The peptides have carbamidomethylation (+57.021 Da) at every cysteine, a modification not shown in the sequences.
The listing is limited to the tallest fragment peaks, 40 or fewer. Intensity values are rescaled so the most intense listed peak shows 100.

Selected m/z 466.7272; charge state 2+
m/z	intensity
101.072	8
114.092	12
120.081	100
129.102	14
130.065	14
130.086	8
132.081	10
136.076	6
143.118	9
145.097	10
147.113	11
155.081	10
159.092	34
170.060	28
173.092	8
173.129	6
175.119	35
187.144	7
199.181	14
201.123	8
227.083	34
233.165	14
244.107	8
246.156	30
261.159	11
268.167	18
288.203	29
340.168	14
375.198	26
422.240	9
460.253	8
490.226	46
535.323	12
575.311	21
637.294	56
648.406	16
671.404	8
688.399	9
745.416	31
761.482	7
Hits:
1) (-17.03)-QAIFDEAR (secure, 99%)
PTMs: cyclisation to pyroglutamate on the N-terminus | Chemical formula: C41H61N11O14 | Calculated monoisotopic mass: 931.4399 Da | Mass error: -0.1 ppm | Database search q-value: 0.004 | Order not fixed by the main ion series: Q1-I3
Explained peaks:
101.072	8	immonium Q
114.092	12	?
120.081	100	immonium F
129.102	14	?
130.065	14	?
130.086	8	?
132.081	10	?
136.076	6	?
143.118	9	?
145.097	10	?
147.113	11	?
155.081	10	a2
159.092	34	?
170.060	28	?
173.092	8	?
173.129	6	?
175.119	35	y1
187.144	7	?
199.181	14	?
201.123	8	?
227.083	34	?
233.165	14	internal IF-CO
244.107	8	?
246.156	30	y2
261.159	11	internal IF
268.167	18	a3
288.203	29	?
340.168	14	?
375.198	26	y3
422.240	9	?
460.253	8	?
490.226	46	y4
535.323	12	?
575.311	21	?
637.294	56	y5
648.406	16	?
671.404	8	?
688.399	9	?
745.416	31	?
761.482	7	?

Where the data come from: Digested with trypsin. Note that the data were acquired on Q Exactive HF with HCD fragmentation.